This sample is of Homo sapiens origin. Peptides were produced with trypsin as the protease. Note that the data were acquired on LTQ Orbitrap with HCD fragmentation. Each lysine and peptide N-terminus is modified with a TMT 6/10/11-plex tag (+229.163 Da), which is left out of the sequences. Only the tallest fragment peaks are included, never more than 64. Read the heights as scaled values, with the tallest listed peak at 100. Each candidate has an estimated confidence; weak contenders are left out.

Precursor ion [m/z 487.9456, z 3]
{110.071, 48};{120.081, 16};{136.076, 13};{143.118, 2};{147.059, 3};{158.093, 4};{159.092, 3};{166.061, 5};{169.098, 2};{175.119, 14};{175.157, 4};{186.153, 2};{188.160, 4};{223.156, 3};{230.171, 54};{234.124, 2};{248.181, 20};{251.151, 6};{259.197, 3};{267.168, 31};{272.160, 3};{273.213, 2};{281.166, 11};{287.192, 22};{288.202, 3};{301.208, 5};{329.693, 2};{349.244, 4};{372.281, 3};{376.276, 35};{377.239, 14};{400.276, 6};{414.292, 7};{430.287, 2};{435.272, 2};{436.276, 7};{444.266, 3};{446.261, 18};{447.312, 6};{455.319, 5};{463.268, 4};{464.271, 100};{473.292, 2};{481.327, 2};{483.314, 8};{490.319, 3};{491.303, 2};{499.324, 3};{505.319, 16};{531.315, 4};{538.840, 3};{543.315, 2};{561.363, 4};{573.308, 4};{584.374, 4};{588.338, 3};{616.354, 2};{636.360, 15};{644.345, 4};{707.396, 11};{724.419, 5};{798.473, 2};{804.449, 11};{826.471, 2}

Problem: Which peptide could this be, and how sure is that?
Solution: FSPPPAMEK
Chance of being right: 0.99
Alternatives: n/a

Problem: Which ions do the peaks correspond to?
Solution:
120.081	F immonium
169.098	int PA
230.171	tag ion
349.244	a1
376.276	y1
377.239	b1
436.276	a2
446.261	b2-H2O
464.271	b2
505.319	y2
543.315	b3-H2O
636.360	y3
707.396	y4
798.473	a6
804.449	y5
826.471	b6

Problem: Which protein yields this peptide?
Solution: Pseudouridine-5'-phosphatase (PUDP, Q08623), residues 162 to 170.